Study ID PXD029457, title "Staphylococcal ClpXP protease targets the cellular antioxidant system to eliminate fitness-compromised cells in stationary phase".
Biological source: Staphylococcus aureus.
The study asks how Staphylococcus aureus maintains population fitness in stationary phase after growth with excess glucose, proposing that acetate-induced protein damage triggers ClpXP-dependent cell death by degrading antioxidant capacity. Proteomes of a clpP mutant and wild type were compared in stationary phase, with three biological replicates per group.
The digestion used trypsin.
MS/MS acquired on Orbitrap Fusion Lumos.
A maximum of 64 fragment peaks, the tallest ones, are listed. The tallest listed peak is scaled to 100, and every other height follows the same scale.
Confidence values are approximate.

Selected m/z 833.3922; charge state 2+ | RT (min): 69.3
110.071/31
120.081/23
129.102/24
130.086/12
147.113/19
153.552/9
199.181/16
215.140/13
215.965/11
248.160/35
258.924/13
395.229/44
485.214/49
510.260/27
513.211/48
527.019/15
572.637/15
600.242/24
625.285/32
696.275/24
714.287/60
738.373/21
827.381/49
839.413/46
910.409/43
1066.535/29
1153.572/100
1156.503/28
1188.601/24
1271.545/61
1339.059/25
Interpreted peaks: 110.071 = immonium H, 120.081 = immonium F, 129.102 = y1-H2O, 130.086 = y1-NH3, 147.113 = y1, 215.140 = int IT, 248.160 = y2, 395.229 = y3, 485.214 = a4, 510.260 = y4, 513.211 = b4, 600.242 = b5, 625.285 = y5, 696.275 = b6-H2O, 714.287 = b6, 738.373 = y6, 827.381 = b7, 839.413 = y7, 910.409 = b8-H2O, 1066.535 = y9, 1153.572 = y10, 1271.545 = b11
Putative peptide: (pyro)-QYTHSNITLDDFTK (99%)
Elemental formula: C74H108N18O26
Bond coverage: 10 of 13
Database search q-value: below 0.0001
Observed mass: 1664.770 Da
Order not shown by the fragments: Q1-H4